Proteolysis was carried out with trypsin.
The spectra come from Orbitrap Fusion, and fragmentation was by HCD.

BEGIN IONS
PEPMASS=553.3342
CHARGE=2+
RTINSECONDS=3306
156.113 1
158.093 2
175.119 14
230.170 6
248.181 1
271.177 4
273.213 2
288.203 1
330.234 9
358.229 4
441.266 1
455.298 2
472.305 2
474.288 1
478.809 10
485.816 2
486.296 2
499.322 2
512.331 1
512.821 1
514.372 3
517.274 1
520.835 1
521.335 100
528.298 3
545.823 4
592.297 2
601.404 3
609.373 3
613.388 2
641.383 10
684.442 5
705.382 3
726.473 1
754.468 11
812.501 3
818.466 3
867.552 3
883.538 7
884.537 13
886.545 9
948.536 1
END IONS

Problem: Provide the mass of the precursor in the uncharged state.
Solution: 1104.654 Da, the result of (m/z minus 1.00728) times 2.

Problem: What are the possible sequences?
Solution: (+229.16)-QM(+15.99)SLLLR
Match probability: 0.99

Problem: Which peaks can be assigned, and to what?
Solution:
y1-NH3	158.093
y1	175.119
tag ion	230.170
y2-NH3	271.177
y2	288.203
a1	330.234
b1	358.229
b2-CH4SO	441.266
y4	514.372
precursor-CH4SO 2+	521.335
b3-CH4SO	528.298
b3	592.297
y5	601.404
b4-CH4SO	641.383
y6-CH4SO	684.442
b4	705.382
b5-CH4SO	754.468
b5	818.466
b6-CH4SO	867.552

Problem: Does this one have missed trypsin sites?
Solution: No site was missed.

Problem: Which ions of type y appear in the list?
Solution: y1, y2, y4 and y5.

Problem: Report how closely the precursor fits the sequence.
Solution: The theoretical value, m/z 553.3337, yields a relative error of +0.9 ppm.

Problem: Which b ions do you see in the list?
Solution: b1, b3, b4 and b5.